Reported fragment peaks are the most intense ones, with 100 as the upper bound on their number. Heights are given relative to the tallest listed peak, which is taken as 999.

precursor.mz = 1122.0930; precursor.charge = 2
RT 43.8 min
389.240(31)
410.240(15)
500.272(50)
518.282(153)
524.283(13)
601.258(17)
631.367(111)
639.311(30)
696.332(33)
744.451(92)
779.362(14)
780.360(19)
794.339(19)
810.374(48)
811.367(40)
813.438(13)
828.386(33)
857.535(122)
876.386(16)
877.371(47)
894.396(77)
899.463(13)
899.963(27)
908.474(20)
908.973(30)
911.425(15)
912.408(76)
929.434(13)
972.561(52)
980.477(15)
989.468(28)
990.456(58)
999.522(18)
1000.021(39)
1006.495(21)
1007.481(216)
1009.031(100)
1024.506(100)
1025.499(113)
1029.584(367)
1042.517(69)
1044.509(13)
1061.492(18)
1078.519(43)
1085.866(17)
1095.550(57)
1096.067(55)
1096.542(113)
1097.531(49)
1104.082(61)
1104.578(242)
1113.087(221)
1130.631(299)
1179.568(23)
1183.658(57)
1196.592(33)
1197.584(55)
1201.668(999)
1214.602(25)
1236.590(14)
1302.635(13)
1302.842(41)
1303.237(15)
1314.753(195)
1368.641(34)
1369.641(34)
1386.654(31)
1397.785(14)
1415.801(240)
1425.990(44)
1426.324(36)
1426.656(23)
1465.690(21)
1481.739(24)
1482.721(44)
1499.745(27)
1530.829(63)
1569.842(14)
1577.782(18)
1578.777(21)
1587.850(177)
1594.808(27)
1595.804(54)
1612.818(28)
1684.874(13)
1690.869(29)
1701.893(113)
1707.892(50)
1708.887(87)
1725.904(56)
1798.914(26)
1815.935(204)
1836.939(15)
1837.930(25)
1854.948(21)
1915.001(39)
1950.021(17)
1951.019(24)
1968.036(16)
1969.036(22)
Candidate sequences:
#1 QVTVNNGDTIATGDLLIEIEK (0.99)
Formula: C96H163N25O36 | Monoisotopic mass: 2242.1693 Da | Precursor mass error: +1.0 ppm | Protein match: Pyruvate carboxylase (pycA, A0A0H3JRU9) | Location: 1127-1147 | Protein's organism: Staphylococcus aureus | Precursor neutral mass: 2242.171 Da
Annotated peaks:
- y3, 389.240
- y4, 518.282
- y5, 631.367
- y6, 744.451
- y7, 857.535
- y8, 972.561
- y9, 1029.584
- y10, 1130.631
- y11, 1201.668
- y12, 1314.753
- y13, 1415.801
- y14, 1530.829
- y15, 1587.850
- y16, 1701.893
- y17, 1815.935
- y17 2+, 908.474
- y18, 1915.001
- b8, 828.386
- b9, 929.434
- b10, 1042.517
- b12, 1214.602
- b14, 1386.654
- b15, 1499.745
- b16, 1612.818
- b17, 1725.904
- b18, 1854.948
- b19, 1968.036
- y4-H2O, 500.272
- y11-H2O, 1183.658
- y13-H2O, 1397.785
- y15-H2O, 1569.842
- y16-NH3, 1684.874
- y17-NH3, 1798.914
- y17-H2O 2+, 899.463
- y17-NH3 2+, 899.963
- y19-H2O 2+, 999.522
- y19-NH3 2+, 1000.021
- b4-H2O, 410.240
- b5-H2O, 524.283
- b6-NH3, 639.311
- b7-NH3, 696.332
- b8-H2O, 810.374
- b8-NH3, 811.367
- b9-H2O, 911.425
- b9-NH3, 912.408
- b10-H2O, 1024.506
- b10-NH3, 1025.499
- b11-H2O, 1095.550
- b12-H2O, 1196.592
- b12-NH3, 1197.584
- b14-H2O, 1368.641
- b15-NH3, 1482.721
- b16-H2O, 1594.808
- b16-NH3, 1595.804
- b17-H2O, 1707.892
- b17-NH3, 1708.887
- b18-H2O, 1836.939
- b18-NH3, 1837.930
- b19-H2O, 1950.021
- b19-NH3, 1951.019
- p-H2O 2+, 1113.087
- y17 2+ isotope, 908.973
- b14-H2O isotope, 1369.641
- b19 isotope, 1969.036

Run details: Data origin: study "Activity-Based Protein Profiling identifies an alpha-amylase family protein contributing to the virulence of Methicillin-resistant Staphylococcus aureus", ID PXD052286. The sample material stems from Staphylococcus aureus. Sample details: strain: USA300 JE2; material: cells; medium: tryptic soy agar with 100 mM MgCl2; time: 24 h growth; extract: streptavidin enrichment of probe-labelled proteins. Cleavage enzyme: trypsin. Spectra were recorded on LTQ Orbitrap using CID fragmentation.